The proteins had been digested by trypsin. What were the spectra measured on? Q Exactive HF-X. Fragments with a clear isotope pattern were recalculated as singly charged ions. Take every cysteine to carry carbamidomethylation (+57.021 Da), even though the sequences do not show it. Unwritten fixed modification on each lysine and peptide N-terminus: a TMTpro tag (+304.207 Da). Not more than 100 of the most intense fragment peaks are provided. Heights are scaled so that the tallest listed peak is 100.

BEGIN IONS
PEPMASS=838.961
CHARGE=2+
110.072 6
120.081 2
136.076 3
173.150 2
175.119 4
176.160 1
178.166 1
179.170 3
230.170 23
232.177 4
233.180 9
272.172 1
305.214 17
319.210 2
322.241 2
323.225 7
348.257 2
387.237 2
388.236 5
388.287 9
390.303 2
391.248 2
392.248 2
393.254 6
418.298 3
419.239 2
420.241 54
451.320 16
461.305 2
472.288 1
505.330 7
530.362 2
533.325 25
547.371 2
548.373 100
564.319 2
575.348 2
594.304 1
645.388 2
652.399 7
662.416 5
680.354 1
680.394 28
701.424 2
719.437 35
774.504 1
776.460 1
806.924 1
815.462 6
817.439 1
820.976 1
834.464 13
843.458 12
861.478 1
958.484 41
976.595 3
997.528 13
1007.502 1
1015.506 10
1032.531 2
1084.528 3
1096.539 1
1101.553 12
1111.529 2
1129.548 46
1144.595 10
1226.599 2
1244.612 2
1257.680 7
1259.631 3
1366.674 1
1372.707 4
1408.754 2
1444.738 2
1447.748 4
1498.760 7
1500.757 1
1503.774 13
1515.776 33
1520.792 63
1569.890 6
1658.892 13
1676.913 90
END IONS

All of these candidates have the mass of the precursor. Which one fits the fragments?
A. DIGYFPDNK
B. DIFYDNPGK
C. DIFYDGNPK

Best fit: C
Matches (b and y ions) = 8 for A, 12 for B and 16 for C.

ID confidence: 99%
Ions assigned:
F immonium	120.081
Y immonium	136.076
tag ion	305.214
a1	392.248
b1	420.241
y1	451.320
a2	505.330
y2-18	530.362
b2	533.325
y2	548.373
y3-17	645.388
a3	652.399
y3	662.416
b3	680.394
y4-18	701.424
y4	719.437
a4	815.462
y5-17	817.439
y5	834.464
b4	843.458
b5	958.484
y6	997.528
b6	1015.506
a7	1101.553
b7-18	1111.529
b7	1129.548
y7	1144.595
b8	1226.599
y8	1257.680
prec	1676.913